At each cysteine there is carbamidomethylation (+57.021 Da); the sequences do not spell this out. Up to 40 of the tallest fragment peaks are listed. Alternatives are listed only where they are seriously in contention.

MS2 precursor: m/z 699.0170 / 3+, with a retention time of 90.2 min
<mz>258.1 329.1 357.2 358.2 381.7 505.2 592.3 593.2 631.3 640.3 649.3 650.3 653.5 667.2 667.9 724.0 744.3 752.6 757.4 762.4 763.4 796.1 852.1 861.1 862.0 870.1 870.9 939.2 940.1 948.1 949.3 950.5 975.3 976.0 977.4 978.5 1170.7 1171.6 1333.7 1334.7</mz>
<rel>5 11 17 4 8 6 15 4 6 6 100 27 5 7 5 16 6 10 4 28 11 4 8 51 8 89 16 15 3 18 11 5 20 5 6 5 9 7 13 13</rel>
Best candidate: SIGVPWSTGLDGYIGSEQTK
Assignment confidence: 90%
Calculated monoisotopic mass: 2094.0269 Da; Precursor error: +1.1 ppm; Explained intensity: 78%; Backbone bonds with an ion: 10 of 19; Source protein: Uncharacterized protein (mhp493, Q600G2); Location: 1440-1459; Neutral mass: 2094.029 Da; Residues whose order the peaks leave open: S1-I2, P5-W6, S7-G12, E17-T19
Fragment matches: 505.2 is y4, 592.3 is y5, 649.3 is y6, 762.4 is y7, 381.7 is y7^2+, 870.1 is y16^2+, 948.1 is y18^2+, 258.1 is b3, 357.2 is b4, 640.3 is b6, 1170.7 is b12, 1333.7 is b13, 667.2 is b13^2+, 724.0 is b14^2+, 752.6 is b15^2+, 796.1 is b16^2+, 975.3 is b19^2+, 631.3 is y6-H2O, 744.3 is y7-H2O, 939.2 is y18-H2O^2+, 329.1 is a4, 593.2 is y5 13C, 650.3 is y6 13C, 763.4 is y7 13C, 1171.6 is b12 13C, 1334.7 is b13 13C

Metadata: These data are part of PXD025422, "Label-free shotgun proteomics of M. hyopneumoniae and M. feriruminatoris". The study covers Mesomycoplasma hyopneumoniae 232 and Mycoplasma feriruminatoris. The sample: strain: 232; material: cells; medium: Hayflick medium without glucose with 0.5% sodium pyruvate; time: 48 h growth. Enzyme used for proteolysis: trypsin. MS/MS on LTQ Orbitrap Velos, fragmentation by CID. The fragment scans are low resolution (about ±0.5 m/z).